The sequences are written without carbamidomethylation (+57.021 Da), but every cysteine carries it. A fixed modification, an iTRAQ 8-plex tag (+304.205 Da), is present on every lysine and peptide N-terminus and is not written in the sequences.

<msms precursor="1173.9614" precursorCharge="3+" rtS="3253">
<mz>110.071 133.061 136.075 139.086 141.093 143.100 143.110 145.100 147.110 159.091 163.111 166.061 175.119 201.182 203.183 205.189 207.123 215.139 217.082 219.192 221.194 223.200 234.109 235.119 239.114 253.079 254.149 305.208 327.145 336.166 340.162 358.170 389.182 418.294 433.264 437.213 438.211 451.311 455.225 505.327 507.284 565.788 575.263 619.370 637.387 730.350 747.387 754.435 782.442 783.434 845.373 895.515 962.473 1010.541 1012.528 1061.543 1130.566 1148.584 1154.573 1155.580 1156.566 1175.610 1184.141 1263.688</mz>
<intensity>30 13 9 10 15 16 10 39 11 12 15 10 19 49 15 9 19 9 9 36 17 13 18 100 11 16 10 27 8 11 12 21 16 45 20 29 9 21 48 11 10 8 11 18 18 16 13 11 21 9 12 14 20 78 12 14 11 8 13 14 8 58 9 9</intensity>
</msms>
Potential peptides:
  LSNYLDPVGELQWNKPIVDGFAPHTT (highly likely, 90%)
Mods: only the fixed ones
Precursor error: -1.0 ppm
Intensity explained: 37%
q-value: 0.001
Observed mass: 3518.862 Da
Specificity: one end was not made by the enzyme
Peaks accounted for: immonium H (110.071), immonium Y (136.075), immonium W (159.091), PVG internal (254.149), PHT internal (336.166), y3-H2O+ (340.162), y3+ (358.170), b1+ (418.294), y4-H2O+ (437.213), y4+ (455.225), b2+ (505.327), b3+ (619.370), y7+ (730.350), a4+ (754.435), b4+ (782.442), y8+ (845.373), b5+ (895.515), b6+ (1010.541), y18-H2O++ (1148.584), y11+ (1154.573), y11+ M+1 (1155.580), b9+ (1263.688)

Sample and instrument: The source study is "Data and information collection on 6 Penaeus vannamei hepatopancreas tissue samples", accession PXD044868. Species of origin: Penaeus vannamei. Sample conditions: material: hepatopancreas; treatment: white spot syndrome virus infection; time: 12 h post infection. The digest was prepared with trypsin. Instrument | Q Exactive HF.